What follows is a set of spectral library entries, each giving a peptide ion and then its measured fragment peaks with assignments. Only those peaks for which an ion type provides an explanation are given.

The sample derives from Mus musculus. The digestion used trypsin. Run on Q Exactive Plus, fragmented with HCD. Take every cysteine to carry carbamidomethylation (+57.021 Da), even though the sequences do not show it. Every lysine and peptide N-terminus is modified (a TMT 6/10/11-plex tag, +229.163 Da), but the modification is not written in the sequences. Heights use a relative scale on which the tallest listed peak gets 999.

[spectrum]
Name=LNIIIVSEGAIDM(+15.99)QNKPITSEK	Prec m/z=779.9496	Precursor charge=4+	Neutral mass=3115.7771
       mz         I       ion
-----------------------------
  102.055        66 E immonium
  169.096        43 VS-H2O internal
  183.149       110 PI-CO internal
  187.107        44 VS internal
  189.086        50 TS internal
  199.071        57 SE-H2O internal
  211.143        43 PI internal
  217.081        94 SE internal
  230.169       735 cleaved tag
  263.068        41 DM(+15.99) internal
  274.102       209 SEG internal
  343.253        85        b1
  345.139        59 SEGA internal
  376.274       369        y1
  452.270        39     y6^2+
  457.295       251        b2
  472.306        54 NK internal
  505.316       103        y2
  542.384       146        a3
  570.379       750        b3
  592.348       169        y3
  630.898       111     y7^2+
  655.467        53        a4
  683.462       999        b4
  687.919       110     y8^2+
  693.395       284        y4
  743.434        44 y9-NH3^2+
  751.948        71     y9^2+
  793.467       138 y10-CH4SO^2+
  796.546       730        b5
  825.465        71    y10^2+
  850.979       234 y11-CH4SO^2+
  882.977       121    y11^2+
  895.614       234        b6
  903.531       470        y6
  907.521        79 y12-CH4SO^2+
  939.518        46    y12^2+
  964.634        50    b7-H2O
  971.550       100 y14-CH4SO^2+
  982.644        51        b7
 1003.547        71    y14^2+
 1168.714        45        b9
 1239.746        57       b10
Reliability: 99%